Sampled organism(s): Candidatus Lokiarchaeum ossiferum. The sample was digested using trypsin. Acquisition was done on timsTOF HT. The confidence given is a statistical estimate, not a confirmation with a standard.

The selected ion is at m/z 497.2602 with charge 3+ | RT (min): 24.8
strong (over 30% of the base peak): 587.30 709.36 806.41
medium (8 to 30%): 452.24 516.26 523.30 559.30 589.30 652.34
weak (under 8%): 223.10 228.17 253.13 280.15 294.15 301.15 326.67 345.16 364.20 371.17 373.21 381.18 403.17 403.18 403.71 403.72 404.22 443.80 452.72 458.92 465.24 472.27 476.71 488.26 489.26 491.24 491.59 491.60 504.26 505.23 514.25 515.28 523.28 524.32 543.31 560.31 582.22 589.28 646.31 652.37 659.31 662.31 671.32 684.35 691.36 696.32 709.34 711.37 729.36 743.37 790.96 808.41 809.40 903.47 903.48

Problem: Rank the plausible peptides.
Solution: DRMIAPPGEGYKR, 0.99

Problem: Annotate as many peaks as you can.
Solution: y(4) (523.30); y(5) (652.34); y(5)^2+ (326.67); y(6) (709.36); y(7) (806.41); y(7)^2+ (403.71); y(8) (903.47); y(8)^2+ (452.24); y(12)^3+ (458.92); b(3) (403.18); b(4) (516.26); b(5) (587.30); b(5)^2+ (294.15); b(6) (684.35); y(6)-H2O (691.36); a(4) (488.26); a(5) (559.30); prec-NH3^3+ (491.59); int. RMIA (472.27)